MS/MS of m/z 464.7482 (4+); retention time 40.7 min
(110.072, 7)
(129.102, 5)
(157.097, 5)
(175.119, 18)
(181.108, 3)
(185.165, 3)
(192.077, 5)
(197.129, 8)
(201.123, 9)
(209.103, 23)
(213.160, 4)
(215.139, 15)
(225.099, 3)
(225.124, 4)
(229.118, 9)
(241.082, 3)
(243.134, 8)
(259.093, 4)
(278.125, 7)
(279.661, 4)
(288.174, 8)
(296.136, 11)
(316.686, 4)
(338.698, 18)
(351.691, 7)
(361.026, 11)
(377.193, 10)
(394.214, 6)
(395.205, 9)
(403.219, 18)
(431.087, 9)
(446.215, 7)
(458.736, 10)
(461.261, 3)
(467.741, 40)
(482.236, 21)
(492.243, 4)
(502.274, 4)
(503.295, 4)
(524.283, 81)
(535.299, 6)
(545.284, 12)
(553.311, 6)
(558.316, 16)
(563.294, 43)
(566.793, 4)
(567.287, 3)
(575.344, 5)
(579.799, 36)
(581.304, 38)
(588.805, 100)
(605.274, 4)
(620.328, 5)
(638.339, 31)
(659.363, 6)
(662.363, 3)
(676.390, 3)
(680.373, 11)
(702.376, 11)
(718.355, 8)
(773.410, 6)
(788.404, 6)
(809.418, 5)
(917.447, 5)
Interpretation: AHSVSVVELEETPFRR
How sure: 0.99
Matched intensity: 83%
Backbone bonds with an ion: 12 of 15
Protein: Apoptosis-inducing factor 3 (AIFM3, Q96NN9)
Organism: Homo sapiens
Neutral mass: 1854.964 Da
Stretches of unproven order: A1-H2, P13-R15
Peaks accounted for:
* 588.805 = y9++
* 524.283 = y8++
* 563.294 = b6-H2O
* 467.741 = y7++
* 581.304 = b6
* 579.799 = y9-H2O++
* 638.339 = y10++
* 209.103 = b2
* 482.236 = b5
* 338.698 = y5++
* 403.219 = y6++
* 175.119 = y1
* 558.316 = y4-NH3
* 215.139 = int. EL-CO
* 296.136 = b3
* 680.373 = b7
* 458.736 = y7-H2O++
* 377.193 = b4-H2O
* 395.205 = b4
* 229.118 = int. VE
* 201.123 = int. VE-CO
* 288.174 = y4++
* 243.134 = int. EL
* 110.072 = imm. H
* 278.125 = b3-H2O
* 788.404 = y6-NH3
* 659.363 = y5-NH3
* 394.214 = y6-H2O++
* 553.311 = a6
* 575.344 = y4
* 809.418 = b8
* 917.447 = y7-NH3
* 279.661 = y4-NH3++
* 259.093 = int. EE
* 225.124 = int. EL-H2O
* 502.274 = int. TPFR
* 181.108 = a2
* 662.363 = b7-H2O
* 241.082 = int. EE-H2O
* 461.261 = y3-NH3
* 676.390 = y5
* 225.099 = int. HS

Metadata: In terms of species, the sample is from Homo sapiens. Enzyme used for proteolysis: trypsin. MS2 fragmentation method: HCD.